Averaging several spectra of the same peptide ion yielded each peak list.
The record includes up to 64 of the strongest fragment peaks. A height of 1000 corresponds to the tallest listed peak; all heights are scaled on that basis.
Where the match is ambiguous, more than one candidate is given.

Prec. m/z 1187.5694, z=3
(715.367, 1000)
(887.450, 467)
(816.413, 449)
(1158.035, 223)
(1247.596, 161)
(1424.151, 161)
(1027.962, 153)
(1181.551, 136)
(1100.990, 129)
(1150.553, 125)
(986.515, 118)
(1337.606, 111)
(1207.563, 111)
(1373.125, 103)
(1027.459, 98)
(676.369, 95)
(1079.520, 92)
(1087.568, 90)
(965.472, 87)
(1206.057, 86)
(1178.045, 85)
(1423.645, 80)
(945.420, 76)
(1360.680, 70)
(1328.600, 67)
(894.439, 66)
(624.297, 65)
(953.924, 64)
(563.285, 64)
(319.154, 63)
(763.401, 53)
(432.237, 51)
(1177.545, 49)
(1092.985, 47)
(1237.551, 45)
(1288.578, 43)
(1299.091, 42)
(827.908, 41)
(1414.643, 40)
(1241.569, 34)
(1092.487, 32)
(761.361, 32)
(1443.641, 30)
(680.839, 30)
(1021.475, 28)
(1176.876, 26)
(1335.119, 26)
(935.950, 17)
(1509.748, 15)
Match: HTAPGVLSMANAGPNTN[+0.9840]GSQFFIC[+57.0215]TVATPWLDGK (80%); or HTAPGVLSMANAGPNTNGSQ[+0.9840]FFIC[+57.0215]TVATPWLDGK (10%); or HTAPGVLSMANAGPN[+0.9840]TNGSQFFIC[+57.0215]TVATPWLDGK (10%)
Positional isomers that this scan does not fully resolve.
Fragment ions for the leading candidate: 319.154 is y3 | 432.237 is y4 | 715.367 is y6 | 816.413 is y7 | 887.450 is y8 | 986.515 is y9 | 1087.568 is y10 | 1247.596 is y11 | 624.297 is y11^2+ | 1360.680 is y12 | 680.839 is y12^2+ | 827.908 is y14^2+ | 1021.475 is y18^2+ | 1177.545 is y21^2+ | 1206.057 is y22^2+ | 1241.569 is y23^2+ | 563.285 is b6 | 676.369 is b7 | 763.401 is b8 | 894.439 is b9 | 965.472 is b10 | 1079.520 is b11 | 1150.553 is b12 | 1207.563 is b13 | 953.924 is b20^2+ | 1027.459 is b21^2+ | 1100.990 is b22^2+ | 1237.551 is b24^2+ | 1337.606 is b26^2+ | 1373.125 is b27^2+ | 1423.645 is b28^2+ | 945.420 is b20-NH3^2+ | 1092.487 is b22-NH3^2+ | 1328.600 is b26-H2O^2+ | 1414.643 is b28-H2O^2+ | 1181.551 is parent-H2O^3+ | 1027.962 is b21^2+ 13C | 1092.985 is b22-NH3^2+ 13C | 1178.045 is y21^2+ 13C | 1424.151 is b28^2+ 13C

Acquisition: Species: Zea mays. Fragmented using CID.